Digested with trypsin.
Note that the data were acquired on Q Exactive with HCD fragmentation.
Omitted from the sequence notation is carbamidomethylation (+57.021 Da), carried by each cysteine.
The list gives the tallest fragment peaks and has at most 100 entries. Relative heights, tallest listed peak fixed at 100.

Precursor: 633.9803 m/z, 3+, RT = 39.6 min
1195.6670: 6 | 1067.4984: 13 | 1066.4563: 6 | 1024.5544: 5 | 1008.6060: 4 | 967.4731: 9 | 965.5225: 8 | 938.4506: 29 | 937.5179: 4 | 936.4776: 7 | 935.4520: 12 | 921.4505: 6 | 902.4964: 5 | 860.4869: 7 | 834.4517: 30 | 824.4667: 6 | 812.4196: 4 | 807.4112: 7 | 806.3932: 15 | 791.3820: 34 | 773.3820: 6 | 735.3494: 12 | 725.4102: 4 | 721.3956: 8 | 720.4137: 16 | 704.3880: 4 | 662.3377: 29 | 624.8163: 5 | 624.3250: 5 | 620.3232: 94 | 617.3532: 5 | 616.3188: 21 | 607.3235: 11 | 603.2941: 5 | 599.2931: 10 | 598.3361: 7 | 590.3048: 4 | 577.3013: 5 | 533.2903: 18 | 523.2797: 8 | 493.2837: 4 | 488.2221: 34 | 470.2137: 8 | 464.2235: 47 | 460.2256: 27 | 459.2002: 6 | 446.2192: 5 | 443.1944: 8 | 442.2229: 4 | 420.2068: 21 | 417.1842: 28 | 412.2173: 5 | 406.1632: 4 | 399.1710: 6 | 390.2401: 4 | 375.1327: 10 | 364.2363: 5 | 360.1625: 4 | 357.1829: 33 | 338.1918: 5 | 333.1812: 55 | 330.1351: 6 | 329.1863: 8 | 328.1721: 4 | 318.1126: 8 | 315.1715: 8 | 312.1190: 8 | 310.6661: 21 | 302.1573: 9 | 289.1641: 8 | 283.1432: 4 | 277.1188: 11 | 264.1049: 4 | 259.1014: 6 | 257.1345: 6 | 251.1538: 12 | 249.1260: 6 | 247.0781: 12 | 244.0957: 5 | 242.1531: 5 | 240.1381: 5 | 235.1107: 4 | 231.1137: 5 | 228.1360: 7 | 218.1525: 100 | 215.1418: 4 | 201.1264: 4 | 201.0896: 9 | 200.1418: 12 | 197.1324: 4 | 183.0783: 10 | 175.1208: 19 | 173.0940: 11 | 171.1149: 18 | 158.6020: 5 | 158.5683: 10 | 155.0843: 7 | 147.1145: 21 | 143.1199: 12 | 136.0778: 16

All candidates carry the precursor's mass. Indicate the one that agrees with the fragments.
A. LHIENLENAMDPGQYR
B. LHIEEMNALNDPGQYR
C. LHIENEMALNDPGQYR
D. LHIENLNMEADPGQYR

Choice D (LHIENLNMEADPGQYR).

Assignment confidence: 99%
Peak annotations: 136.0778 Y immonium, 175.1208 y1, 251.1538 b2, 283.1432 internal-PGQ, 302.1573 y5-NH3++, 310.6661 y5++, 338.1918 y2, 357.1829 internal-IEN, 364.2363 b3, 488.2221 internal-LNME, 493.2837 b4, 590.3048 b5-NH3, 603.2941 y5-NH3, 607.3235 b5, 620.3232 y5, 720.4137 b6, 735.3494 y6, 806.3932 y7, 834.4517 b7, 1066.4563 y9